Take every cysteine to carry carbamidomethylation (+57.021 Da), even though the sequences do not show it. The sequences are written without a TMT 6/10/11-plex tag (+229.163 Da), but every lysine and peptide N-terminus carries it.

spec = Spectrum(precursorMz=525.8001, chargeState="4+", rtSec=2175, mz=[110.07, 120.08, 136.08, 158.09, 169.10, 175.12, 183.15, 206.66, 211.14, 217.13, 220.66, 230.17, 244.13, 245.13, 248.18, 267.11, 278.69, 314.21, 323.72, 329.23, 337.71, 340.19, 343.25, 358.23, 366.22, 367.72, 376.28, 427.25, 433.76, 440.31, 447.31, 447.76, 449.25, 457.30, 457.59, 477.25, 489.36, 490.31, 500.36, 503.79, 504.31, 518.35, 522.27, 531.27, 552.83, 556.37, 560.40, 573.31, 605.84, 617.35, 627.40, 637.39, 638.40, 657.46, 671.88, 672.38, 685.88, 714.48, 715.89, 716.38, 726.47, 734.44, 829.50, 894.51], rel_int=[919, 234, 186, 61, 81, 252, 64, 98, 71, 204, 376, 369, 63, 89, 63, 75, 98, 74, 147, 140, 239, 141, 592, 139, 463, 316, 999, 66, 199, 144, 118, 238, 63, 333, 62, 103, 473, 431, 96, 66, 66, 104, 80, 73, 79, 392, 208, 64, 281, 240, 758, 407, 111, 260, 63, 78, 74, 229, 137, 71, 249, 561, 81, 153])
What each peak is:
mz,ion
230.17,tag ion
329.23,y_4²⁺
358.23,b_1
376.28,y_1
457.30,b_2
489.36,y_2
556.37,b_3
560.40,y_3
627.40,b_4
657.46,y_4
714.48,y_5
726.47,b_5
829.50,y_6
Potential peptides:
1) QVVAVTGDGTNDGPALK (0.99)
PTMs: only the fixed ones | Elemental formula: C85[13C]8H156N22[15N]2O30 | Theoretical neutral mass: 2099.1628 Da | Mass error: +4.0 ppm | Share of listed intensity explained: 34% | Cleavages seen: 11 of 16

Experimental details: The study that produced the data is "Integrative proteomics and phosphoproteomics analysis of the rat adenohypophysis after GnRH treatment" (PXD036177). Origin (species): Rattus norvegicus. The sample: material: adenohypophysis; multiplexed conditions: negative control and GnRH (gonadorelin) treated. Proteins were subjected to digestion with trypsin. Acquisition details: instrument Q Exactive HF, fragmentation HCD.